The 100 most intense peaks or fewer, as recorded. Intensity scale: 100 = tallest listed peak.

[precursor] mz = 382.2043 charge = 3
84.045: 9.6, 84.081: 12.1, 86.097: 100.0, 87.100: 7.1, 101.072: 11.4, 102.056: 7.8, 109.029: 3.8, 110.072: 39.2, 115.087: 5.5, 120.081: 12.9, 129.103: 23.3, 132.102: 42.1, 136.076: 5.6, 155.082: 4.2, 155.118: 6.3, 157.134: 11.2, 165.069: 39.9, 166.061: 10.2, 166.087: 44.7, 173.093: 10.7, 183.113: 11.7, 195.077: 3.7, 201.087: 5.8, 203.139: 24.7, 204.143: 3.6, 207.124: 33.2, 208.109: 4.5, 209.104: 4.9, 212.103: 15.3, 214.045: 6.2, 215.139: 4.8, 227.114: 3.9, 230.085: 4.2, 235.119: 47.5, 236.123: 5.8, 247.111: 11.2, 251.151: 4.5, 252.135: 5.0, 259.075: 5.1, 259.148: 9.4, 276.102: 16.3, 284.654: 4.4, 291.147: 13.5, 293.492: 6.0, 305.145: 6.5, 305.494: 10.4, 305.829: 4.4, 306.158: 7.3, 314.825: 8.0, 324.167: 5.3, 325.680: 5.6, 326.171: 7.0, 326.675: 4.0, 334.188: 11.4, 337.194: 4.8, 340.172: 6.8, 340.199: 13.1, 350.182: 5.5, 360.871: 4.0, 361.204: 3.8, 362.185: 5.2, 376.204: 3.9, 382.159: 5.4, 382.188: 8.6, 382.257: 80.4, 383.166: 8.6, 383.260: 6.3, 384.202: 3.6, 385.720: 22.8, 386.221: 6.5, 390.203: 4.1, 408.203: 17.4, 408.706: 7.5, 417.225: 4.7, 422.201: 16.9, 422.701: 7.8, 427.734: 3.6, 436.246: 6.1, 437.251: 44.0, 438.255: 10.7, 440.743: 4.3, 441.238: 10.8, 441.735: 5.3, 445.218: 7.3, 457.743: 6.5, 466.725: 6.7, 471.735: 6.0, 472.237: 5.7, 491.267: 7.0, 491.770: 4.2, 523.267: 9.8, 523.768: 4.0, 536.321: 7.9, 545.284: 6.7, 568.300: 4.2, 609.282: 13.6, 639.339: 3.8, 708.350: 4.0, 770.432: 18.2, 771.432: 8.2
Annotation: 84.045 = Q-NH3 immonium | 86.097 = L/I immonium | 87.100 = L/I immonium M+1 | 101.072 = Q immonium | 110.072 = H immonium | 132.102 = y1 | 183.113 = b2-CH4SO | 203.139 = y2 | 204.143 = y2 M+1 | 247.111 = b2 | 305.145 = b5^2+ | 306.158 = internal-PHA | 334.188 = internal-PHV | 337.194 = y6^2+ | 340.199 = y3 | 360.871 = precursor-CH4SO^3+ | 361.204 = precursor-CH4SO^3+ M+1 | 376.204 = precursor-H2O^3+ | 385.720 = y7^2+ | 386.221 = y7^2+ M+1 | 437.251 = y4 | 438.255 = y4 M+1 | 441.238 = y8-NH3^2+ | 471.735 = b8^2+ | 472.237 = b8^2+ M+1 | 491.267 = y9-CH4SO^2+ | 491.770 = y9-CH4SO^2+ M+1 | 523.267 = y9^2+ | 523.768 = y9^2+ M+1 | 536.321 = y5 | 545.284 = b5-CH4SO | 568.300 = internal-PHVPH | 609.282 = b5 | 639.339 = internal-PHVPHA | 708.350 = b6 | 770.432 = y7 | 771.432 = y7 M+1
Candidate sequences: {"VM[Oxidation]QPHVPHAI": "secure, 99%"}
Modifications: oxidation on M2 | Elemental formula: C51H81N15O13S | Calculated monoisotopic mass: 1143.5859 Da | Precursor error: +4.5 ppm | Matched intensity: 43% | Protein: Kinesin-like protein KIF23 (KIF23, Q02241) | Residues: 833-842 | Measured neutral mass: 1143.591 Da | Order not shown by the fragments: none

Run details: This one is from Homo sapiens. Was there a digestion step? No, the peptides were measured without protease treatment. Spectra were acquired by HCD fragmentation; the instrument was Q Exactive HF.